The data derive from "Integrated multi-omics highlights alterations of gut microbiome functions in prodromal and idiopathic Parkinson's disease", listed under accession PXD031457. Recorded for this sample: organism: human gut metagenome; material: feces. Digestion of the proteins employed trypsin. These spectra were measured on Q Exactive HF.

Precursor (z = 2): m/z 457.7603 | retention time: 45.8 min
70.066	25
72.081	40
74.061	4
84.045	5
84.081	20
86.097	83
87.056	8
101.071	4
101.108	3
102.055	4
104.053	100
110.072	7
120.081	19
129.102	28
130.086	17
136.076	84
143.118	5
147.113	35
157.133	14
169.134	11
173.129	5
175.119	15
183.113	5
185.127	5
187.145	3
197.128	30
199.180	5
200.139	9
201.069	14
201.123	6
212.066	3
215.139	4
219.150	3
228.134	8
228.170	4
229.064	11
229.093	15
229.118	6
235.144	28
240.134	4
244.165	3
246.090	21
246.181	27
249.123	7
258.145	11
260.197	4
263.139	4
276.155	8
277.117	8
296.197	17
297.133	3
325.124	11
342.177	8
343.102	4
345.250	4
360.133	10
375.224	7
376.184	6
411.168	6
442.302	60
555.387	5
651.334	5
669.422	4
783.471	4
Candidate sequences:
1. MNNIPVVK (0.99)
Chemical formula: C40H71N11O11S
Intensity explained: 65%
Bond coverage: 7 of 7
Precursor neutral mass: 913.506 Da
Residues the ladder does not order: none
Annotation: 70.07 is P immonium, 72.08 is V immonium, 84.08 is K-NH3 immonium, 86.10 is L/I immonium, 87.06 is N immonium, 101.11 is K immonium, 104.05 is M immonium, 129.10 is y1-H2O, 130.09 is y1-NH3, 147.11 is y1, 169.13 is internal-PV-CO, 197.13 is internal-PV, 200.14 is internal-NI-CO, 228.13 is internal-NI, 228.17 is y2-H2O, 229.06 is b2-NH3, 229.09 is internal-NN, 246.09 is b2, 246.18 is y2, 296.20 is internal-PVV, 342.18 is internal-NNI, 345.25 is y3, 360.13 is b3, 442.30 is y4, 555.39 is y5, 651.33 is b6-H2O, 669.42 is y6, 783.47 is y7